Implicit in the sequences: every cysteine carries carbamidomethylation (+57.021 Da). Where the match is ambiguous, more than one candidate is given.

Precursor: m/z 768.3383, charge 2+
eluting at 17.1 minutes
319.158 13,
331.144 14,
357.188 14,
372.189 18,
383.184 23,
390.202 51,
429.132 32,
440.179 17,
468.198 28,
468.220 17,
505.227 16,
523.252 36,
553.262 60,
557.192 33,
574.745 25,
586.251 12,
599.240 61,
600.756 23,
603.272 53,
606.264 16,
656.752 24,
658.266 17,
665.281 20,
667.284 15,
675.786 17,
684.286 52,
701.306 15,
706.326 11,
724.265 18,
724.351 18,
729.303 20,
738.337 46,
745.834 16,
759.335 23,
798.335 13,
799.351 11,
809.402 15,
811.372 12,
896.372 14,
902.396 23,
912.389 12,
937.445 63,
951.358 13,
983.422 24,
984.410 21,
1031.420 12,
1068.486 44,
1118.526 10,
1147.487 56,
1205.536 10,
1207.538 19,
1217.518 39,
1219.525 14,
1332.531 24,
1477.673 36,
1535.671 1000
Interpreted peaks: 319.158 -> y3, 331.144 -> b3, 372.189 -> y4-H2O, 390.202 -> y4, 468.198 -> b4, 553.262 -> y5, 557.192 -> internal CHMQ, 599.240 -> b5, 600.756 -> b11-NH3++, 603.272 -> y11++, 658.266 -> b12-NH3++, 738.337 -> y7, 759.335 -> parent-H2O++, 798.335 -> b7, 912.389 -> b8, 937.445 -> y9, 983.422 -> b9, 1068.486 -> y10, 1205.536 -> y11, 1217.518 -> b11, 1332.531 -> b12, 1535.671 -> parent
Sequence: GICHMQANAYAN(+0.98)GK 98%
Modified residues: deamidation on N12; Chemical formula: C63H98N20O21S2; Monoisotopic mass: 1534.6657 Da; Share of listed intensity explained: 71%; Protein match: Multifunctional fusion protein (fabZ, A0A1M5SPV4); Location: 437-450; Measured neutral mass: 1534.662 Da

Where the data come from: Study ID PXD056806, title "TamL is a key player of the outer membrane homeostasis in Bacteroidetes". The biological source of the sample is Flavobacterium johnsoniae. The sample: medium: CYE medium. Digestion protease: trypsin. MS instrument: timsTOF Pro.